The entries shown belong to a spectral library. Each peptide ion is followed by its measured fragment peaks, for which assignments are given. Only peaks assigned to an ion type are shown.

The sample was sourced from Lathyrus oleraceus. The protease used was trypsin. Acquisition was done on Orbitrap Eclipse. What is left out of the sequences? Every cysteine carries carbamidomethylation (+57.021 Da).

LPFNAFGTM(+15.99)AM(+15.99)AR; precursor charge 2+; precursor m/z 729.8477
120.081	2886 [F immonium]
175.119	901 [y1]
183.149	4258 [a2]
211.144	3516 [b2]
246.156	662 [y2]
333.156	1497 [int. FNA]
340.202	933 [b3-H2O]
358.213	1898 [b3]
359.172	5469 [int. PFN]
430.209	5405 [int. PFNA]
455.230	1177 [b4-NH3]
464.230	907 [y4]
472.256	2546 [b4]
515.298	2180 [a5]
526.267	1068 [b5-NH3]
543.294	3013 [b5]
547.267	1017 [y5-CH4SO]
577.277	1469 [int. PFNAF]
611.266	1027 [y5]
648.314	1492 [y6-CH4SO]
662.366	1672 [a6]
664.301	764 [y12-H2O++]
664.793	1757 [y12-NH3++]
673.307	7388 [y12++]
690.356	919 [b6]
697.849	9272 [prec-CH4SO++]
705.335	8350 [y7-CH4SO]
712.313	1428 [y6]
720.846	744 [prec-H2O++]
721.335	1249 [prec-NH3++]
769.334	8979 [y7]
852.403	10000 [y8-CH4SO]
916.401	8711 [y8]
923.439	5088 [y9-CH4SO]
987.438	4397 [y9]
1037.482	6978 [y10-CH4SO]
1101.481	5518 [y10]
1184.550	5688 [y11-CH4SO]
1248.547	3484 [y11]
Match probability: 0.99

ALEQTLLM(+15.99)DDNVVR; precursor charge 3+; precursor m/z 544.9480
157.133	8115 [a2]
175.119	4260 [y1]
185.128	2013 [b2]
187.144	1675 [int. TL-CO]
197.128	815 [int. TL-H2O]
215.139	1522 [int. TL]
240.098	2262 [int. EQ-H2O]
243.134	789 [int. LE]
258.109	918 [int. EQ]
274.188	2356 [y2]
341.146	2388 [int. EQT-H2O]
359.157	1118 [int. EQT]
373.256	1295 [y3]
400.699	1332 [y7-CH4SO++]
432.699	1187 [y7++]
487.299	4832 [y4]
489.239	1127 [y8++]
525.268	1536 [b5-H2O]
543.278	1776 [b5]
602.325	3706 [y5]
638.350	1597 [b6-H2O]
656.361	1360 [b6]
717.352	10000 [y6]
800.389	4817 [y7-CH4SO]
846.379	804 [y7-H2O]
864.387	6963 [y7]
913.471	2939 [y8-CH4SO]
977.470	2651 [y8]
1026.552	922 [y9-CH4SO]
1127.598	1006 [y10-CH4SO]
Match probability: 0.99

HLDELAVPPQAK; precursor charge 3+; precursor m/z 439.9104
110.070	1426 [H immonium]
129.101	1008 [y1-H2O]
130.085	289 [y1-NH3]
147.112	506 [y1]
169.132	299 [int. VP-CO]
197.127	272 [int. VP]
218.149	354 [y2]
223.155	731 [a2]
226.118	1026 [int. PQ]
251.149	1403 [b2]
270.660	2332 [y5++]
297.155	577 [int. PQA]
323.171	681 [int. PPQ]
328.197	475 [y3-H2O]
329.186	654 [y3-NH3]
346.209	286 [y3]
348.166	637 [b3-H2O]
366.175	723 [b3]
394.209	623 [int. PPQA]
425.249	281 [y4-H2O]
443.262	3901 [y4]
467.223	406 [a4]
477.209	349 [b4-H2O]
495.219	3274 [b4]
540.314	10000 [y5]
580.309	944 [a5]
590.290	322 [b5-H2O]
608.304	3638 [b5]
639.381	590 [y6]
651.348	925 [a6]
661.332	475 [b6-H2O]
679.341	5220 [b6]
750.419	287 [a7]
778.410	283 [b7]
Match probability: 0.99

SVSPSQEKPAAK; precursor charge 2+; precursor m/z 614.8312
129.102	1041 [y1-H2O]
130.086	387 [y1-NH3]
147.113	786 [y1]
157.097	663 [int. SP-CO]
159.113	4871 [a2]
169.097	281 [b2-H2O]
185.092	540 [int. SP]
187.108	2544 [b2]
218.150	521 [y2]
240.134	364 [int. PAA]
258.144	240 [int. EK]
274.140	1321 [b3]
295.141	226 [int. PSQ-H2O]
313.152	338 [int. PSQ]
377.708	245 [y7-NH3++]
386.240	2103 [y4]
420.735	250 [y8-H2O++]
429.738	1628 [y8++]
442.194	603 [int. PSQE]
469.261	1106 [y9-H2O++]
469.754	405 [y9-NH3++]
478.266	10000 [y9++]
512.776	1361 [y10-H2O++]
513.268	468 [y10-NH3++]
514.337	930 [y5]
521.782	9810 [y10++]
570.290	932 [int. PSQEK]
643.380	1259 [y6]
754.411	408 [y7-NH3]
771.437	806 [y7]
858.469	2114 [y8]
937.519	265 [y9-H2O]
955.522	4280 [y9]
1042.554	2825 [y10]
Match probability: 0.99